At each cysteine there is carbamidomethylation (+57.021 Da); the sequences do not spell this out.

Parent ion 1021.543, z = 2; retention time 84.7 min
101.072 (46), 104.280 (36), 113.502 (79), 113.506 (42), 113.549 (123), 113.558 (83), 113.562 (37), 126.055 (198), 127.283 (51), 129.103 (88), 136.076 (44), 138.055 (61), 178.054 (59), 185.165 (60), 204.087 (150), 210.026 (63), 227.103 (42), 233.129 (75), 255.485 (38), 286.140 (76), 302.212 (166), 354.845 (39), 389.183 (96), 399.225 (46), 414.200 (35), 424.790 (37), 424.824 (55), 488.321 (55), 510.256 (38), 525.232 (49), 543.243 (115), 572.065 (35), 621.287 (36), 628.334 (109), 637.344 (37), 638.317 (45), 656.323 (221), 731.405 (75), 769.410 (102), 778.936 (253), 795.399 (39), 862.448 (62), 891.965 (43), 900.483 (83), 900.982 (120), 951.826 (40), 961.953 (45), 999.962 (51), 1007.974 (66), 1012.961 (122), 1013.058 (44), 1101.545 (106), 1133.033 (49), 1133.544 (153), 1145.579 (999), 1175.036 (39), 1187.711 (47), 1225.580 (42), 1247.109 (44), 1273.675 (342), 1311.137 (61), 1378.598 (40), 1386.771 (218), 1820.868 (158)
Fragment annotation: 488.321 [y4], 731.405 [y7], 862.448 [y8], 1145.579 [y10], 1273.675 [y11], 637.344 [y11²⁺], 1386.771 [y12], 778.936 [y14²⁺], 900.483 [y16²⁺], 543.243 [b5], 656.323 [b6], 769.410 [b7], 628.334 [y11-H2O²⁺], 891.965 [y16-NH3²⁺], 525.232 [b5-H2O], 638.317 [b6-H2O], 286.140 [internal DGI], 399.225 [internal DGII], 414.200 [internal QDGI], 101.072 [imm(Q)], 900.982 [y16²⁺ 13C]
Call: LEQDGIIKPWMGGEISLR
Probability correct: 99%
Elemental formula: C91H148N24O27S; Monoisotopic mass: 2041.0666 Da; Intensity explained: 51%; Bonds covered: 9 of 17; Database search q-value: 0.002; Protein's organism: Escherichia coli; Cleavage: one end was not made by the enzyme; Residues whose order the peaks leave open: L1-E2, Q3-D4, P9-W10, G12-E14, I15-R18

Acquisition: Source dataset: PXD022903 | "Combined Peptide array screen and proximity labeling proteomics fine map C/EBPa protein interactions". Source organism: Homo sapiens. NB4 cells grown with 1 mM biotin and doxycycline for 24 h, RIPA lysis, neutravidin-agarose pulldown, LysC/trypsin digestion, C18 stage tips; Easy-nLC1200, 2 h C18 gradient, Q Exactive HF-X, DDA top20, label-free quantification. Sample details: strain: NB4; material: cells; extract: neutravidin pulldown of biotinylated proteins; method: BioID, label-free DDA, Q Exactive HF-X. Proteins were digested with trypsin. The method of fragmentation was HCD.